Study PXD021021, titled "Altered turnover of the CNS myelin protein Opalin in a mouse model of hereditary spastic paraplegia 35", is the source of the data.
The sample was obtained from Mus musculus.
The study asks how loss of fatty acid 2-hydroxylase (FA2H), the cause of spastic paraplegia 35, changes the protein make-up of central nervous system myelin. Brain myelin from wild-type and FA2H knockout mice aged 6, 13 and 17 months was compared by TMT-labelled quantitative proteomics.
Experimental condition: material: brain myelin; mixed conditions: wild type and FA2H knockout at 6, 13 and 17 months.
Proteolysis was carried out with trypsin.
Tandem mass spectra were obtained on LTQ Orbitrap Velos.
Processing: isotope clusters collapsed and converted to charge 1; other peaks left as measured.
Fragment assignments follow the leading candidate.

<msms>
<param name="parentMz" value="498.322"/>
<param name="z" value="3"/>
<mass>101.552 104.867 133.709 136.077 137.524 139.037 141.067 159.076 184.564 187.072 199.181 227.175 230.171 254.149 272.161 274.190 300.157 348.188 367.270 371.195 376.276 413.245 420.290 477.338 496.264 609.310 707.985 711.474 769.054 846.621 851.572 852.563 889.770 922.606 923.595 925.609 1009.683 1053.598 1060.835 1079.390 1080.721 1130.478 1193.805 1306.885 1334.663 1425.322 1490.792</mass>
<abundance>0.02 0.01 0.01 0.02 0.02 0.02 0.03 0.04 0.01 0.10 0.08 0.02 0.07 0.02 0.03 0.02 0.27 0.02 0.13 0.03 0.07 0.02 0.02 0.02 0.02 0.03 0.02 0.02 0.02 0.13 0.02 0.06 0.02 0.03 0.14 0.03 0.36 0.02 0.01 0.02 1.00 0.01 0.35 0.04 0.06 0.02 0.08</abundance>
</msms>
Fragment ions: y1 at 376.28, y2^2 at 367.27, y3 at 846.62, y4 at 1009.68, y5 at 1080.72, y6 at 1193.81, y7 at 1306.89, b2 at 187.07, b3 at 300.16, b4 at 413.25, a2 at 159.08, a3 at 272.16, internal-LI-CO at 199.18, internal-LI at 227.18, imm Y at 136.08, whole tag at 230.17
Leading candidate: ADLIAYLK(tmt)K(tmt), secure
Formula: C65[13C]8H123N13[15N]2O17
Share of listed intensity explained: 76%
Protein: Cytochrome c, somatic (Cycs, P62897)
Measured neutral mass: 1491.944 Da
Residues whose order the peaks leave open: A1-D2